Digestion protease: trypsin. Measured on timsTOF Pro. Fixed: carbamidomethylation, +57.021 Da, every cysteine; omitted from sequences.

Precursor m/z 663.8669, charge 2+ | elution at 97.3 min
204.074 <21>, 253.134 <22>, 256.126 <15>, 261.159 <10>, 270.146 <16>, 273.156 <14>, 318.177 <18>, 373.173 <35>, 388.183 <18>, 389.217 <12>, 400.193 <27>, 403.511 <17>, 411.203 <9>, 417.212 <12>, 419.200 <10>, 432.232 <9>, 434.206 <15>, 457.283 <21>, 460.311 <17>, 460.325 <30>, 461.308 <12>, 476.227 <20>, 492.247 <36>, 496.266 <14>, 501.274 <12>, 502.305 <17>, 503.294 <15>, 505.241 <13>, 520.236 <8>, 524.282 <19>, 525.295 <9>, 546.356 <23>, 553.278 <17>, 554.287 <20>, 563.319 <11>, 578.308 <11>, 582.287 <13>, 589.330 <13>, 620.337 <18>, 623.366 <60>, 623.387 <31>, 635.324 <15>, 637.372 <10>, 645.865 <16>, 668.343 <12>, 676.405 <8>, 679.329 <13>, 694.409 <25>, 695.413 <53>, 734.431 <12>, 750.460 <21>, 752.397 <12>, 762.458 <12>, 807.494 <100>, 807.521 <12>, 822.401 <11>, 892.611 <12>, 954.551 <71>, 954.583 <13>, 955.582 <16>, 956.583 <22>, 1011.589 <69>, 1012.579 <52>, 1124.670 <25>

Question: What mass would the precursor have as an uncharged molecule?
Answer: 1325.719 Da, i.e. (m/z − 1.00728) × 2.

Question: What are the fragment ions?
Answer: y4 = 460.311 | y5 = 623.366 | y6 = 694.409 | y7 = 807.494 | y8 = 954.551 | y9 = 1011.589 | y10 = 1124.670 | b4 = 373.173 | b5 = 520.236 | y6-H2O = 676.405 | a5 = 492.247 | internal LGF = 318.177 | internal GFLA = 389.217

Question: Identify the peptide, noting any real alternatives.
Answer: {"DSLGFLAYLLSK": 0.99}